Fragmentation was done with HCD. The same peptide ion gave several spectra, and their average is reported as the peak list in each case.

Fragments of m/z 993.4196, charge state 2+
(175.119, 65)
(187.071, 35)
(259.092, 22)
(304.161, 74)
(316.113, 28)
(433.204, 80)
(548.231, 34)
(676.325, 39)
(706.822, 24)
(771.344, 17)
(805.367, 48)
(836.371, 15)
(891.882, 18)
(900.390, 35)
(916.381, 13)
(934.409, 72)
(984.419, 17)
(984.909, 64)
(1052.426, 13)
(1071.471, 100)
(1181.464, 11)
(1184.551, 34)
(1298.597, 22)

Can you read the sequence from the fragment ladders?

Charge 2+ and m/z 993.4196 put the neutral mass of the precursor at 1984.825 Da.

y ladder, starting at 19.018 for water plus a proton, read from the C-terminus:
y1 175.119: +156.101 = R
y2 304.161: +129.042 = E
y3 433.204: +129.043 = E
y4 548.231: +115.027 = D
y5 676.325: +128.094 = K
y6 805.367: +129.042 = E
y7 934.409: +129.042 = E
y8 1071.471: +137.062 = H
y9 1184.551: +113.080 = L/I
y10 1298.597: +114.046 = N
Last y ion to MH+: 687.23 = a stretch of undetermined residues

b ions read from the N-terminal end; the starting point is a proton (1.007):
b(n) 187.071: +186.064 = a gap that fits W, or A + D, or E + G (order open)
b(n) 316.113: +129.042 = E
b(n) 1052.426: +736.313 = a stretch of undetermined residues
b(n) 1181.464: +129.038 = E

Across the two ladders, b 316.113 to the complement of y 1298.597: 372.13 = a stretch of undetermined residues

Putting the steps together: <gap 186.064>E<gap 372.13>NLHEEKDEER. This is not a full sequence. Each L may be isoleucine.

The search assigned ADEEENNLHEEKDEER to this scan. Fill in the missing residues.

- AD: calculated 186.064, observed 186.064
- EEN: calculated 372.128, observed 372.13
Its calculated mass is 1984.825 Da, and the precursor gives 1984.825.

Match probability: 99%
Ions assigned: y1 at 175.119, b2 at 187.071, internal EE at 259.092, y2 at 304.161, b3 at 316.113, y3 at 433.204, y4 at 548.231, y5 at 676.325, y11^2 at 706.822, y12^2 at 771.344, y6 at 805.367, y14^2 at 900.390, y7 at 934.409, precursor-18^2 at 984.419, precursor-17^2 at 984.909, b9 at 1052.426, y8 at 1071.471, b10 at 1181.464, y9 at 1184.551, y10 at 1298.597